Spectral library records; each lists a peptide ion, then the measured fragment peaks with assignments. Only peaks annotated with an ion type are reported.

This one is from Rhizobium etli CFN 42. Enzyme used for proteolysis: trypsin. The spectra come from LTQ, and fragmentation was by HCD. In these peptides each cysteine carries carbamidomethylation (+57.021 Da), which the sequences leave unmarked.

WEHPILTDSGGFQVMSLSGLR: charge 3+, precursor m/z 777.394
120.082;5723 (imm F)
159.093;1571 (imm W)
175.120;3086 (y1)
276.135;1017 (int(FQ))
345.226;1076 (y3)
423.237;1932 (y8-NH3 2+)
432.258;1853 (y4)
453.190;1182 (b3)
486.771;787 (y9-H2O 2+)
545.344;1470 (y5)
632.375;5181 (y6)
745.406;1250 (y7-H2O)
763.417;10000 (y7)
862.486;6602 (y8)
877.461;802 (b7)
973.512;1724 (y9-NH3)
990.546;3145 (y9)
992.487;916 (b8)
1136.532;880 (b10)
1175.559;1484 (b11-H2O)
1193.564;4648 (b11)
1340.623;1686 (b12)
1468.690;931 (b13)
Confidence: very strong